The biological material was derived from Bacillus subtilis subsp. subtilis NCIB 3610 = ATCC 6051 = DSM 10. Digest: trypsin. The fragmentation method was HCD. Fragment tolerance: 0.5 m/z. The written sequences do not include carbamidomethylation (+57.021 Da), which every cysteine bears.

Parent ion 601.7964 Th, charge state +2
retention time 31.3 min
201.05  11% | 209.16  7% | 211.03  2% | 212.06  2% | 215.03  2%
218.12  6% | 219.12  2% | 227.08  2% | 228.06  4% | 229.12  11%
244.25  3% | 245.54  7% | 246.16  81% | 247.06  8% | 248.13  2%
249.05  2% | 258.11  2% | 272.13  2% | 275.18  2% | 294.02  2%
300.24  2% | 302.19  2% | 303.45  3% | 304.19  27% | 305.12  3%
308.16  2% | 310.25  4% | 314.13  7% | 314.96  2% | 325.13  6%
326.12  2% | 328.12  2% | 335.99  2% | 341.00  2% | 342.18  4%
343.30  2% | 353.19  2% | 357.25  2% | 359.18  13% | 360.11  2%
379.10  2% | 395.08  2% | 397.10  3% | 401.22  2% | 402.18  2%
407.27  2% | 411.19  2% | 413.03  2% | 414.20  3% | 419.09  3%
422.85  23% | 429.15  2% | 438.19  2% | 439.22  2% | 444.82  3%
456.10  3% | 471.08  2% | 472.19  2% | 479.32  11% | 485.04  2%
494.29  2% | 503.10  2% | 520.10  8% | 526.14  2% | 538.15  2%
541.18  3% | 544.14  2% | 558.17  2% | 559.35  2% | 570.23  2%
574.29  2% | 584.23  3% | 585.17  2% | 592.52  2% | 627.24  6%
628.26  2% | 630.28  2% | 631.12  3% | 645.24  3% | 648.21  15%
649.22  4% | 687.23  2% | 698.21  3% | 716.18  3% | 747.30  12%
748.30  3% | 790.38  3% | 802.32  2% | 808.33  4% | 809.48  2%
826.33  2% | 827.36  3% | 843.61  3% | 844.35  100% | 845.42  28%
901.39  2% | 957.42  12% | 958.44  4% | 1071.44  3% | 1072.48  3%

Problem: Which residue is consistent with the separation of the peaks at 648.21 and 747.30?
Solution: The observed gap, 99.09, agrees with the residue mass of valine (V), 99.07.

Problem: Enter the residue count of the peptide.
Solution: It contains 10 residues.

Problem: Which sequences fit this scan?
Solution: MNLPVQTDER
ID confidence: 0.99

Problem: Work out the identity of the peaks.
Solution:
- 304.19: y2
- 419.09: y3
- 520.10: y4
- 648.21: y5
- 747.30: y6
- 844.35: y7
- 422.85: y7²⁺
- 957.42: y8
- 479.32: y8²⁺
- 1071.44: y9
- 246.16: b2
- 359.18: b3
- 456.10: b4
- 630.28: y5-H2O
- 827.36: y7-NH3
- 228.06: b2-H2O
- 229.12: b2-NH3
- 342.18: b3-NH3
- 218.12: a2
- 360.11: b3 isotope
- 649.22: y5 isotope
- 748.30: y6 isotope
- 845.42: y7 isotope
- 958.44: y8 isotope
- 1072.48: y9 isotope

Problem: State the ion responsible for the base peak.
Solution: The signal at m/z 844.35 corresponds to y7, namely the last 7 residues (PVQTDER), charge 1+.

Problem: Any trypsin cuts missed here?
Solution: Zero.

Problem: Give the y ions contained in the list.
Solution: y2, y3, y4, y5, y6, y7, y8 and y9.